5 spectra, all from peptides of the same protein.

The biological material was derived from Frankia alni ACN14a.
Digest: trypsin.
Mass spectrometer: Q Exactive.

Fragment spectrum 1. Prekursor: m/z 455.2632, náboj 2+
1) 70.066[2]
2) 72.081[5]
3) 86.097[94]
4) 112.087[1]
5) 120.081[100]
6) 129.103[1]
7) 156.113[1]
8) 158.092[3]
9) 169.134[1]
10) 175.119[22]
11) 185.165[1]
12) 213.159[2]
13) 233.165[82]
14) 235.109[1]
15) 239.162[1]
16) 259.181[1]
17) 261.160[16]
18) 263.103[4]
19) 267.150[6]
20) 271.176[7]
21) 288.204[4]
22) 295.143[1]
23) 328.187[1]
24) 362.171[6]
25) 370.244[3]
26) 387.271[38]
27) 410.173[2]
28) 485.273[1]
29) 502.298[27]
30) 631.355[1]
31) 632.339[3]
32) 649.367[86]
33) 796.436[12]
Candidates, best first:
- LFFDVLR [99%]
Fragment matches: {"y1": 175.119, "y2": 288.204, "y3": 387.271, "y4": 502.298, "y5": 649.367, "y6": 796.436, "b2": 261.160, "y1-NH3": 158.092, "y2-NH3": 271.176, "y3-NH3": 370.244, "y4-NH3": 485.273, "y5-H2O": 631.355, "y5-NH3": 632.339, "a2": 233.165, "internal-VL-CO": 185.165, "internal-VL": 213.159, "internal-FD-CO": 235.109, "internal-FD": 263.103, "internal-FF-CO": 267.150, "internal-FF": 295.143, "internal-DVL": 328.187, "internal-FDV": 362.171, "internal-FFD": 410.173, "imm(V)": 72.081, "imm(L/I)": 86.097, "imm(R-NH3)": 112.087, "imm(F)": 120.081}

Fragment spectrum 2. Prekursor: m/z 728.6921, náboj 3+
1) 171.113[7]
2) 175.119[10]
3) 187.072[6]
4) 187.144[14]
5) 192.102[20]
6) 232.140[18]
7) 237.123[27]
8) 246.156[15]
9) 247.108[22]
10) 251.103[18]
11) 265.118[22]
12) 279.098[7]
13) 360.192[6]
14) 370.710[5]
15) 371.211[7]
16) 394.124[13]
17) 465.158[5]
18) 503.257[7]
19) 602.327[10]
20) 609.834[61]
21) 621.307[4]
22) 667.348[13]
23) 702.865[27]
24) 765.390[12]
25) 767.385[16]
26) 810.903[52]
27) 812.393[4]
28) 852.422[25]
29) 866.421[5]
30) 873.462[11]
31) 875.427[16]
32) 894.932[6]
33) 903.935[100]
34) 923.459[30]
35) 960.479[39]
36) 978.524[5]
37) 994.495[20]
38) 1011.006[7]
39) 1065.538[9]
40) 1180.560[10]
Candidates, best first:
- YTIGESEADGATVPIRYEGR [99%]
Fragment matches: {"y1": 175.119, "y2": 232.140, "y11++": 609.834, "y12++": 667.348, "y13++": 702.865, "y14++": 767.385, "y15++": 810.903, "y16++": 875.427, "y17++": 903.935, "y18++": 960.479, "y19++": 1011.006, "b2": 265.118, "y7-NH3": 873.462, "y16-H2O++": 866.421, "y17-H2O++": 894.932, "b2-H2O": 247.108, "b3-H2O": 360.192, "a2": 237.123, "internal-IG": 171.113, "internal-GE": 187.072}

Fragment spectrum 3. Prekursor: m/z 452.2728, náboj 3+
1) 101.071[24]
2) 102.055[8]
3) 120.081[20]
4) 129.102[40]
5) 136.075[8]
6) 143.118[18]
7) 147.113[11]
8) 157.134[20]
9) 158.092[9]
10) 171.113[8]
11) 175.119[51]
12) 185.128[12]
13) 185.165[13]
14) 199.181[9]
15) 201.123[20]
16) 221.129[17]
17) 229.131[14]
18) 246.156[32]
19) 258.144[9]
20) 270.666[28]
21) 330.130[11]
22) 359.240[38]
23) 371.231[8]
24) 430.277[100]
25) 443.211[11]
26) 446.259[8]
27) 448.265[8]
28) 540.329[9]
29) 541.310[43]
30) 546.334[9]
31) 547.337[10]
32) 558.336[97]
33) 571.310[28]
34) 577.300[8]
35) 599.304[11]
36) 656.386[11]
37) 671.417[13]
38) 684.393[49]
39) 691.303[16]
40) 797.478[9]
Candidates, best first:
- IKEAELLQAIAR [98%]
Fragment matches: {"y1": 175.119, "y2": 246.156, "y3": 359.240, "y4": 430.277, "y5": 558.336, "y6": 671.417, "b3": 371.231, "b5": 571.310, "b6": 684.393, "b7": 797.478, "y1-NH3": 158.092, "y2-NH3": 229.131, "y5-NH3": 541.310, "internal-AI-CO": 157.134, "internal-AI": 185.128, "internal-KE": 258.144, "internal-EAE": 330.130, "internal-EAEL": 443.211, "imm(Q)": 101.071, "imm(E)": 102.055}

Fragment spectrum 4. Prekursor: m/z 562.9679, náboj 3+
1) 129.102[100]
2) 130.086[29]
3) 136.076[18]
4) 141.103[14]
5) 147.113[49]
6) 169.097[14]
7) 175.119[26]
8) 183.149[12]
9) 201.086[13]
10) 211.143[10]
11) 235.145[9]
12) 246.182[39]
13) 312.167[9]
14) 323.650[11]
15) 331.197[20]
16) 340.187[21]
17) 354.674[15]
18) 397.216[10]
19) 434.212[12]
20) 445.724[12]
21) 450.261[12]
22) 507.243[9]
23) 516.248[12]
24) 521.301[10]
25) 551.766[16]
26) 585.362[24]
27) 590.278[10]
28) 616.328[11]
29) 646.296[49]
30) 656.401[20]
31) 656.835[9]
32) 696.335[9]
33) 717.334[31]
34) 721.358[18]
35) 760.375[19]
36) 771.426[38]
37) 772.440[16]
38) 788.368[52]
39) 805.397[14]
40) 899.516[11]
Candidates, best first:
- YRNPDAAKDAPLEVK [99%]
Fragment matches: {"y1": 147.113, "y2": 246.182, "y5": 585.362, "y6": 656.401, "y7": 771.426, "y8": 899.516, "y8++": 450.261, "y10++": 521.301, "b3": 434.212, "b5": 646.296, "b5++": 323.650, "b6": 717.334, "b7": 788.368, "b9++": 516.248, "b10++": 551.766, "b12++": 656.835, "b13++": 721.358, "y1-H2O": 129.102, "y1-NH3": 130.086, "b9-H2O++": 507.243, "a7": 760.375, "internal-AP-CO": 141.103, "internal-AP": 169.097, "internal-PL-CO": 183.149, "internal-PL": 211.143, "internal-PLE": 340.187, "imm(Y)": 136.076}

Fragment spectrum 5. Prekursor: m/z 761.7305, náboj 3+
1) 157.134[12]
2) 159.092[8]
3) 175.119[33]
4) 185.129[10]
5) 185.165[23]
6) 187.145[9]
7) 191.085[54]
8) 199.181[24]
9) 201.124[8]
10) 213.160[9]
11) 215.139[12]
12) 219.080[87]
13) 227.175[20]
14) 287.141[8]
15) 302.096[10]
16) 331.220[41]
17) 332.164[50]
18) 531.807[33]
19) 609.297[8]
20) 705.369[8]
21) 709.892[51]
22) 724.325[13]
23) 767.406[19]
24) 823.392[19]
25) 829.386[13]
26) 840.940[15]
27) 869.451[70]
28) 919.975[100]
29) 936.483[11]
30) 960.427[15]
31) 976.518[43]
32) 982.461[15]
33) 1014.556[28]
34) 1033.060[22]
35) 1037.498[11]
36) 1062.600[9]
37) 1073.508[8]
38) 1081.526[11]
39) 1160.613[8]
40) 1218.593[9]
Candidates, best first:
- SMLLTGFDAAVDQVIYLDRR [99%]
Fragment matches: {"y1": 175.119, "y2": 331.220, "y8": 1062.600, "y8++": 531.807, "y12++": 709.892, "y13++": 767.406, "y14++": 840.940, "y15++": 869.451, "y16++": 919.975, "y17++": 976.518, "y18++": 1033.060, "b2": 219.080, "b3": 332.164, "y5-NH3": 705.369, "y9-NH3": 1160.613, "a2": 191.085, "internal-VI-CO": 185.165, "internal-LT-CO": 187.145, "internal-LL-CO": 199.181, "internal-VI": 213.160, "internal-LT": 215.139, "internal-LL": 227.175}
Probable second peptide in the scan: DKDYIVTDGEVLIVDEFTGR [z=3] - y5 609.297, y6 724.325, y7 823.392, y8 936.483

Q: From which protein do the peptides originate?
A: Type I restriction enzyme endonuclease subunit (FRAAL4994, Q0RFV5).

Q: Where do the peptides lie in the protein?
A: YRNPDAAKDAPLEVK (418-432), YTIGESEADGATVPIRYEGR (498-517), SMLLTGFDAAVDQVIYLDRR (718-737), IKEAELLQAIAR (738-749), LFFDVLR (1016-1022).

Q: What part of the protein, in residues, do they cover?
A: The protein has 1121 residues and they cover 74 of them (7%).